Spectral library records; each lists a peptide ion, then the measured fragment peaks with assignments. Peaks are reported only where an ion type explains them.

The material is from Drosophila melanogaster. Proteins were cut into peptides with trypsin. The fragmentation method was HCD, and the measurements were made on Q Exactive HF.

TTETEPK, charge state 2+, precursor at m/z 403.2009
[603.302,11.82] <y5>, [585.285,5.63] <y5-18>, [474.255,11.83] <y4>, [355.199,9.72] <y3-18>, [343.670,1.75] <y6-18(2+)>, [314.135,4.77] <b3-18>, [244.166,100.00] <y2>, [231.098,7.14] <int TE>, [226.155,14.64] <y2-18>, [213.087,4.39] <int TE-18>,
[203.103,24.70] <b2>, [185.093,13.34] <b2-18>, [175.107,30.19] <a2>, [147.113,11.06] <y1>, [130.087,46.42] <y1-17>, [129.103,17.60] <y1-18>, [102.055,7.22] <imm E>, [84.082,12.60] <imm K-17>, [84.045,13.14] <imm E-18>, [74.061,58.12] <a1>,
[70.066,12.05] <imm P>
Probability: 98%

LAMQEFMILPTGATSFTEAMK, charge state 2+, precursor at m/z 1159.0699
[1744.887,6.24] <y16>, [1597.787,5.76] <y15>, [1466.752,18.66] <y14>, [1353.671,36.62] <y13>, [1240.593,100.00] <y12>, [1222.573,3.99] <y12-18>, [1143.526,4.73] <y11>, [1042.485,4.77] <y10>, [964.460,12.60] <b8>, [937.459,3.89] <y17(2+)>,
[851.386,12.26] <b7>, [813.393,4.44] <y7>, [726.351,3.57] <y6>, [720.338,12.61] <b6>, [579.280,5.90] <y5>, [573.269,4.40] <b5>, [408.160,3.33] <int EFM>, [405.178,3.09] <int QEF>, [389.150,4.68] <int MQE>, [260.106,10.92] <int MQ>,
[258.108,5.73] <int QE>, [211.143,2.92] <int LP>, [183.150,2.89] <int LP-28>
Probability: 99%

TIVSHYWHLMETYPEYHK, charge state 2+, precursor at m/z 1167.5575
[2050.925,11.79] <b16>, [1887.867,7.39] <b15>, [1796.823,22.77] <y13>, [1661.774,16.37] <b13>, [1643.755,18.66] <b13-18>, [1633.758,44.07] <y12>, [1498.711,6.60] <b12>, [1480.701,18.62] <b12-18>, [1447.676,41.02] <y11>, [1429.636,5.55] <y11-18>,
[1397.665,17.65] <b11>, [1310.609,28.08] <y10>, [1268.626,19.84] <b10>, [1197.528,26.44] <y9>, [1158.547,12.33] <precursor-18(2+)>, [1137.588,32.03] <b9>, [1066.479,13.55] <y8>, [1060.494,5.90] <y16(2+)>, [1024.491,24.54] <b8>, [996.505,13.10] <a8>,
[937.441,18.97] <y7>, [887.441,30.10] <b7>, [836.391,17.81] <y6>, [740.852,12.87] <b12-18(2+)>, [701.363,49.61] <b6>, [683.353,12.89] <b6-18>, [673.331,100.00] <y5>, [655.324,16.55] <y5-18>, [538.301,18.77] <b5>, [527.229,7.43] <int PEYH>,
[520.287,20.40] <b5-18>, [510.303,16.58] <a5>, [447.236,26.78] <y3>, [390.165,7.55] <int YPE>, [388.160,6.59] <int SHY>, [362.173,5.30] <int TYP>, [324.166,4.82] <int VSH>, [301.129,36.40] <int HY>, [284.171,53.03] <y2>, [273.134,6.21] <int HY-28>,
[266.160,26.34] <y2-18>, [227.102,5.65] <int PE>, [225.098,6.35] <int SH>, [215.139,19.96] <b2>, [187.144,28.98] <a2>
Probability: 99%

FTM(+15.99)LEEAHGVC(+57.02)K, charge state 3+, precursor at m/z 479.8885
[1042.499,10.77] <y9>, [929.418,14.72] <y8>, [911.404,4.12] <y8-18>, [800.370,12.00] <y7>, [782.358,3.80] <y7-18>, [671.334,9.09] <y6>, [645.794,2.14] <y11(2+)>, [637.287,4.45] <y11-17(2+)>, [613.796,2.15] <y11-64(2+)>, [600.296,11.67] <y5>,
[595.269,3.85] <y10(2+)>, [521.754,11.31] <y9(2+)>, [465.215,4.32] <y8(2+)>, [463.234,20.08] <y4>, [456.205,6.02] <y8-18(2+)>, [406.212,3.06] <y3>, [391.682,3.82] <y7-18(2+)>, [390.167,2.13] <int M(+15.99)LE>, [336.167,3.53] <y6(2+)>, [307.143,15.39] <y2>,
[300.649,7.04] <y5(2+)>, [261.126,4.13] <int M(+15.99)L>, [249.123,5.83] <b2>, [249.090,7.49] <int TM(+15.99)>, [243.134,4.48] <int LE>, [233.132,13.16] <int M(+15.99)L-28>, [221.128,21.57] <a2>, [215.140,7.30] <int LE-28>, [157.097,4.37] <int GV>, [147.113,15.34] <y1>,
[133.043,4.58] <imm C(cam)>, [130.087,10.19] <y1-17>, [129.103,13.95] <y1-18>, [120.081,100.00] <imm F>, [110.072,14.03] <imm H>
Probability: 99%

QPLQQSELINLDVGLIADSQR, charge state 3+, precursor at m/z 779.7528
[1379.717,4.51] <b12>, [1301.676,5.03] <y12+i>, [1300.682,4.97] <y12>, [1186.647,4.89] <y11>, [1151.618,34.16] <b10>, [1073.563,36.67] <y10>, [1037.566,23.51] <b9>, [1020.547,14.11] <b9-17>, [1019.552,9.57] <b9-18>, [958.524,21.85] <y9>,
[924.481,38.92] <b8>, [907.465,18.93] <b8-17>, [906.468,14.27] <b8-18>, [859.464,100.00] <y8>, [811.396,20.61] <b7>, [802.447,21.77] <y7>, [793.384,9.16] <b7-18>, [689.358,52.59] <y6>, [665.329,5.15] <b6-17>, [595.316,3.44] <b5>,
[578.293,18.18] <b5-17>, [576.272,47.73] <y5>, [537.281,3.26] <y10(2+)>, [505.235,23.43] <y4>, [467.261,4.35] <b4>, [450.238,4.49] <b4-17>, [390.210,37.62] <y3>, [343.160,18.49] <int NLD>, [339.202,3.41] <b3>, [242.151,4.56] <int LQ>,
[228.134,32.98] <int IN>, [200.139,11.94] <int IN-28>, [175.119,15.21] <y1>
Probability: 99%